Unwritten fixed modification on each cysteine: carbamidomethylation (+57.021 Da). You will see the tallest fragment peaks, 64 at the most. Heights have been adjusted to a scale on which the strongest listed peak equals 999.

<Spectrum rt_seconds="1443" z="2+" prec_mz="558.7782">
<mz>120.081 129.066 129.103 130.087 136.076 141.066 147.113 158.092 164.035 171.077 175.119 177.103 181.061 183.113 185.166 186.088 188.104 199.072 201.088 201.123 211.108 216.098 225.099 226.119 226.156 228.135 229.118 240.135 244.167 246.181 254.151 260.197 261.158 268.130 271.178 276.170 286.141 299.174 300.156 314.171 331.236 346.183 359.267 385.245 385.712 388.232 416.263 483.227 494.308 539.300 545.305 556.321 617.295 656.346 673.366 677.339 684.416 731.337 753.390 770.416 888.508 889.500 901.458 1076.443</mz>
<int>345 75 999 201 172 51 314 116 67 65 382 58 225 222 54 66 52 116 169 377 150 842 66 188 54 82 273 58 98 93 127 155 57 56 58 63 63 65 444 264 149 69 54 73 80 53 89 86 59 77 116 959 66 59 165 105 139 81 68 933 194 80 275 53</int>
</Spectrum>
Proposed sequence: SQMPQEQLR
Estimated probability: 0.99
Modifications: none | Theoretical neutral mass: 1115.5393 Da | Matched intensity: 29% | Cleavages seen: 6 of 8 | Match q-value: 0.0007 | Measured neutral mass: 1115.542 Da | Stretches of unproven order: S1-Q2, Q7-L8
Marked peaks: y1 (175.119), y3 (416.263), y4 (545.305), y5 (673.366), y6 (770.416), y6^2+ (385.712), y7 (901.458), b2 (216.098), y1-NH3 (158.092), y2-NH3 (271.178), y6-NH3 (753.390), b2-NH3 (199.072), a2 (188.104)
Looks chimeric with: EVGFKPAGGVR/2 at m/z 558.81, with b2 (229.118), b3 (286.141), y4 (388.232), y6 (556.321), y7 (684.416), y9 (888.508)

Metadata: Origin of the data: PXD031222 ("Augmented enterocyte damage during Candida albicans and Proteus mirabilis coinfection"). The study's record names Candida albicans and Proteus mirabilis HI4320. The sample: strain: HI4320; medium: KBM cell culture medium; treatment: none (unconditioned medium); time: 5 h. The digestion used trypsin. Instrument | Q Exactive HF.